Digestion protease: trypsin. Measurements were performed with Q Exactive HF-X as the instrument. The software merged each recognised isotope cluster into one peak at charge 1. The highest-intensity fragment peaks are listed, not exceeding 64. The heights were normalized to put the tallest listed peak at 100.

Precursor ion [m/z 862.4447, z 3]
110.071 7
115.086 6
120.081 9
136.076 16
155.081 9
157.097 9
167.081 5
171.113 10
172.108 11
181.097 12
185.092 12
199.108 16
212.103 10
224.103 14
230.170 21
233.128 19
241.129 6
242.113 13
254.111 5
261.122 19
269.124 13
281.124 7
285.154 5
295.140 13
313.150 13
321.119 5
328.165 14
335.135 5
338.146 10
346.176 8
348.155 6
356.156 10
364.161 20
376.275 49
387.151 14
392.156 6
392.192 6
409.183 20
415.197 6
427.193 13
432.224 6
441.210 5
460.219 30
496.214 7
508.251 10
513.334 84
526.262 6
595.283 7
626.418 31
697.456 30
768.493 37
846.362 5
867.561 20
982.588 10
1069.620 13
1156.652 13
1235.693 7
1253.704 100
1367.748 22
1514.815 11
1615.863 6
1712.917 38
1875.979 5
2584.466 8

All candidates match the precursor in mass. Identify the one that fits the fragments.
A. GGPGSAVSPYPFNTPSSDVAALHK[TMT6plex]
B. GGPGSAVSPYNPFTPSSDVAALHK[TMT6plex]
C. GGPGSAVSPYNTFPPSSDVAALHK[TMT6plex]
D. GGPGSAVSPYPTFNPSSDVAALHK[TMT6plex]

The peptide is GGPGSAVSPYPTFNPSSDVAALHK[TMT6plex] (D).

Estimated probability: 0.99
What each peak is:
ion	m/z
y1 +K[TMT6plex]	376.275
y2 +H	513.334
y3 +L	626.418
y4 +A	697.456
y5 +A	768.493
y6 +V	867.561
y7 +D	982.588
y8 +S	1069.620
y9 +S	1156.652
y10 +P	1253.704
y11 +N	1367.748
y12 +F	1514.815
y13 +T	1615.863
y14 +P	1712.917
y15 +Y	1875.979
b3 +GGP	212.103
b4 +G	269.124
b5 +S	356.156
b6 +A	427.193
b7 +V	526.262
y10-H2O	1235.693
b5-H2O	338.146
b6-H2O	409.183
b7-H2O	508.251
b8-H2O	595.283
a4	241.129
int GP	155.081
int SP-CO	157.097
int SP-H2O	167.081
int AV	171.113
int PT-H2O	181.097
int SP	185.092
int PT	199.108
int PGS-H2O	224.103
int PY-CO	233.128
int PGS	242.113
int PY	261.122
int PGSA	313.150
int PTF-H2O	328.165
int PTF	346.176
int SPY	348.155
int PSSD	387.151
int PTFN	460.219
immonium H	110.071
immonium F	120.081
immonium Y	136.076
whole tag	230.170